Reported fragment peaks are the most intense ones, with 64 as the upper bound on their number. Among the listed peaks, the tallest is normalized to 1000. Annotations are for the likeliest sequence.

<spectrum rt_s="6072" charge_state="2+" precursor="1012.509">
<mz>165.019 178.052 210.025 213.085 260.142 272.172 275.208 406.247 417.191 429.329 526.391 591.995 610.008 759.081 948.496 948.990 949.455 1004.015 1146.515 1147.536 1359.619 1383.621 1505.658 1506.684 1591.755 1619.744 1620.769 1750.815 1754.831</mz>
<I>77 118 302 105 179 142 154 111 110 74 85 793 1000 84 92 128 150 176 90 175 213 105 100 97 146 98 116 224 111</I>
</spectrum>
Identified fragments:
m/z 275.208: y2
m/z 406.247: y3
m/z 417.191: b3
m/z 1146.515: b10
m/z 1505.658: b13
Rank 1: EMRPGYGQNLPDFIMKK
Confidence in the match: 90%
Mods: none; Chemical formula: C90H142N24O25S2; Monoisotopic mass: 2023.0019 Da; Intensity explained: 11%; Bond coverage: 5 of 16; Observed mass: 2023.003 Da; Residues the ladder does not order: E1-R3, P4-L10, P11-F13

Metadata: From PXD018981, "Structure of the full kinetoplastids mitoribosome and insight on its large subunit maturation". The study's record names Leishmania tarentolae and Trypanosoma cruzi cruzi. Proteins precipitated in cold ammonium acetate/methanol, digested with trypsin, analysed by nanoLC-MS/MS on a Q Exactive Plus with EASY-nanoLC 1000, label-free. Proteins were cut into peptides with trypsin.